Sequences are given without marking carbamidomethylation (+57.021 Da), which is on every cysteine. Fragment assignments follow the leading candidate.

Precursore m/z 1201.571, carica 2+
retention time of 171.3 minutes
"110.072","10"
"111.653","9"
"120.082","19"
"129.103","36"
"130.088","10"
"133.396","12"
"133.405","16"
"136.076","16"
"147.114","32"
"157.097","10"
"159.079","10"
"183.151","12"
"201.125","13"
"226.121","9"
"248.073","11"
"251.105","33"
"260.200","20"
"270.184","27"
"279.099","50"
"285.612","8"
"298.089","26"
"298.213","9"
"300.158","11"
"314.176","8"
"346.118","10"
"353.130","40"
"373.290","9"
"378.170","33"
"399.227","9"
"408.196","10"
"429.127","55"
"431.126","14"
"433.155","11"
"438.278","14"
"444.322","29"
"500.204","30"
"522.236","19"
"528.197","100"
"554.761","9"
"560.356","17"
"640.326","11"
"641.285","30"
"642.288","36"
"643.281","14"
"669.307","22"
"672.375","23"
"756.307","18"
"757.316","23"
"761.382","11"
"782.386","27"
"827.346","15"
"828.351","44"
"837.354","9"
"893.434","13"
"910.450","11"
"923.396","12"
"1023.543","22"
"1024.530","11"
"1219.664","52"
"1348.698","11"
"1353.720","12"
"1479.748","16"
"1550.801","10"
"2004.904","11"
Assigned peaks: Imm-F (120.082); y1-H2O+ (129.103); y1-NH3+ (130.088); Imm-Y (136.076); y1+ (147.114); a2+ (251.105); b2+ (279.099); int(CNA) (346.118); b3+ (378.170); y3+ (408.196); int(SCNA) (433.155); int(PVLQ) (438.278); y4+ (522.236); y5+ (669.307); y6+ (782.386); y7-NH3+ (893.434); y7+ (910.450); b8+ (923.396); y8+ (1023.543); y10+ (1219.664); y11+ (1348.698); y12+ (1479.748); y13+ (1550.801)
ID: DYVLSCNAMEPVLQLFNCTK, 0.99
Modifications: only the fixed ones | Intensity explained: 38% | Bonds covered: 13 of 19 | Source protein: Importin subunit alpha (CAALFM_C500150CA, A0A1D8PMU8) | Protein's organism: Candida albicans | Neutral mass: 2401.127 Da | Residues whose order the peaks leave open: D1-Y2, L4-N7, P11-V12, C18-T19

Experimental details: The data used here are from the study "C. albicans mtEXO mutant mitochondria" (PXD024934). This one is from Candida albicans. Recorded for this sample: material: isolated mitochondria; extract: FASP trypsin digest. Protease: trypsin. Recorded with HCD fragmentation (instrument: LTQ Orbitrap Elite).